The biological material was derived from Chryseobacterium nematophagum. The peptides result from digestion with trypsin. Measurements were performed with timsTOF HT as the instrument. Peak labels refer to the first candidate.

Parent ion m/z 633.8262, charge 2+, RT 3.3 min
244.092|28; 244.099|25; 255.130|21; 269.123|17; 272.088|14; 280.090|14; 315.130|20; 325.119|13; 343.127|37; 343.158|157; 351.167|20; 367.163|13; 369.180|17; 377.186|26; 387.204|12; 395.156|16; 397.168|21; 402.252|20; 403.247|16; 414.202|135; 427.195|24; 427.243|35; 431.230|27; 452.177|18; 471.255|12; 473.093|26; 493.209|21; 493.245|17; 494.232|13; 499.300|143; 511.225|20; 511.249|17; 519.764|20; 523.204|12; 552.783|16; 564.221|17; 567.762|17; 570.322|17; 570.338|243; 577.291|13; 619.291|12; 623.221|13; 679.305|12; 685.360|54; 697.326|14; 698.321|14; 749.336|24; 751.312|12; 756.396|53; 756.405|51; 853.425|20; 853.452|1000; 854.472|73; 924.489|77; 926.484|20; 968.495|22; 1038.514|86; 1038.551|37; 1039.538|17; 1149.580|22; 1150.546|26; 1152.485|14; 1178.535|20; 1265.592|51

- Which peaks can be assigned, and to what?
  y3 (402.252); y4 (499.300); y5 (570.338); y6 (685.360); y7 (756.396); y8 (853.452); y9 (924.489); y10 (1038.551); y10^2 (519.764); b3 (343.158); b4 (414.202); b5 (511.249); b7 (697.326); y11-H2O (1149.580); y11-NH3 (1150.546); b4-NH3 (397.168); b5-H2O (493.245); b5-NH3 (494.232); b7-H2O (679.305); b8-NH3 (751.312); EN internal (244.092); ENA internal (315.130)

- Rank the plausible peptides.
  VENAPADAPNIR
Confidence: confident
Other candidates: none in contention